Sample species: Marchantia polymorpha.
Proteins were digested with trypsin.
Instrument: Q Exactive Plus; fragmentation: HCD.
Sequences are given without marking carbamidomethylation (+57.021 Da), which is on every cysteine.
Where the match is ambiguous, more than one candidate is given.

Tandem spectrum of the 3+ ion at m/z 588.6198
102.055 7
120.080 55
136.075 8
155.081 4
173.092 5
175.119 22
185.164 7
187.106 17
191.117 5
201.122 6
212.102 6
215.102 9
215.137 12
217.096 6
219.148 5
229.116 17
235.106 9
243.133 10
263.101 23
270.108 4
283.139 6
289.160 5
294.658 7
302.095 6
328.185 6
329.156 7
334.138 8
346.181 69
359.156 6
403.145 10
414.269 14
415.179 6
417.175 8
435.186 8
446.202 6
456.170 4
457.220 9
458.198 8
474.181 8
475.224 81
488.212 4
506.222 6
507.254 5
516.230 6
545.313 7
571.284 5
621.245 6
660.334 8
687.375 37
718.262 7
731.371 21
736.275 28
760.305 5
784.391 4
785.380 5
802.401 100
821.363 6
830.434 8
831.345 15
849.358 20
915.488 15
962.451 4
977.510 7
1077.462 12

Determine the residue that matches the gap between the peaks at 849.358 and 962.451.
Gap of 113.093 observed, consistent with residue mass 113.084 for leucine or isoleucine (L/I).

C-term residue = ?
That is arginine (R).

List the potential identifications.
- FDATADDLIDVIEGNR (prob. 0.99)

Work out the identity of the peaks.
102.06 = E immonium, 120.08 = F immonium, 155.08 = AT-H2O internal, 173.09 = AT internal, 175.12 = y1, 187.11 = DV-CO internal, 201.12 = DL-CO internal, 215.10 = DV internal, 229.12 = DL internal, 235.11 = a2, 263.10 = b2, 289.16 = y2, 294.66 = y5^2+, 302.10 = ADD internal, 328.19 = IDV internal, 329.16 = y3-NH3, 334.14 = b3, 346.18 = y3, 359.16 = DATA internal, 403.15 = TADD internal, 415.18 = ADDL internal, 417.18 = b4-H2O, 435.19 = b4, 458.20 = y4-NH3, 475.22 = y4, 488.21 = b5-H2O, 506.22 = b5, 571.28 = y5-NH3, 621.25 = b6, 687.38 = y6, 718.26 = b7-H2O, 736.28 = b7, 784.39 = y7-H2O, 785.38 = y7-NH3, 802.40 = y7, 821.36 = a8, 831.35 = b8-H2O, 849.36 = b8, 915.49 = y8, 962.45 = b9, 1077.46 = b10
Apparently also in the isolation window: ELPNAYVFVADMPGLK (3+), giving 243.13 = b2, 414.27 = y4, 660.33 = y6, 731.37 = y7, 977.51 = y9